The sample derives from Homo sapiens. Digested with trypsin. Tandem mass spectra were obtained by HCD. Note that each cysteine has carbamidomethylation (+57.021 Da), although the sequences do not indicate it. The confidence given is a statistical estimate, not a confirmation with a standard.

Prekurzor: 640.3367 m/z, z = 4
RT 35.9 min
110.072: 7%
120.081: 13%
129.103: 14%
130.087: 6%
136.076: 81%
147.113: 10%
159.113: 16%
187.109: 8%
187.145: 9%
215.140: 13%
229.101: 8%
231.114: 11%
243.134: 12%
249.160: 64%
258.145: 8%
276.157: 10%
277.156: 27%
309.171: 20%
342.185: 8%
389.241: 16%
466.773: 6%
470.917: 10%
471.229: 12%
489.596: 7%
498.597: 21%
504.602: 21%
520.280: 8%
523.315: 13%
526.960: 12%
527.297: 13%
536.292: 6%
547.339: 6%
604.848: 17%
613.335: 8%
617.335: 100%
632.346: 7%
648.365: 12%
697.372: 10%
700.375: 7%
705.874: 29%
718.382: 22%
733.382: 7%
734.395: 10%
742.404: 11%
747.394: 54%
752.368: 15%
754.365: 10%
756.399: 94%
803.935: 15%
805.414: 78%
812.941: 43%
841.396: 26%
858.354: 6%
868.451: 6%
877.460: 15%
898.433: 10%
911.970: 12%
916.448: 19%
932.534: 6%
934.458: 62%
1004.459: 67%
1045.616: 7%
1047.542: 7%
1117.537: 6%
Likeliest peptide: YRKVAGKEIYSDTLESTPMLEK
Conf.: near certain, 99%
Elemental formula: C113H184N28O37S
Calculated mass: 2557.3098 Da
Error: +3.1 ppm
Source protein: Inositol polyphosphate-5-phosphatase A (INPP5A, Q14642)
Location: 127-148
Organism: Homo sapiens
Fragment annotation:
y1-H2O	129.103
y1-NH3	130.087
immonium Y	136.076
y1	147.113
int(TL-CO)	187.145
int(TL)	215.140
int(PM)	229.101
int(EI)	243.134
int(IY-CO)	249.160
y2-H2O	258.145
y2	276.157
int(IY)	277.156
y5 2+	309.171
int(PML)	342.185
y3	389.241
b8 2+	466.773
b12 3+	470.917
int(PMLE)	471.229
b13 3+	504.602
y4	520.280
b9 2+	523.315
b4	547.339
b10 2+	604.848
y5	617.335
b11 2+	648.365
y6-H2O	700.375
b12 2+	705.874
y6	718.382
b13-H2O 2+	747.394
b13 2+	756.399
b14-H2O 2+	803.935
y7	805.414
b14 2+	812.941
b15-H2O 2+	868.451
b15 2+	877.460
b16-H2O 2+	911.970
y8-H2O	916.448
b8	932.534
y8	934.458
b9	1045.616
y9	1047.542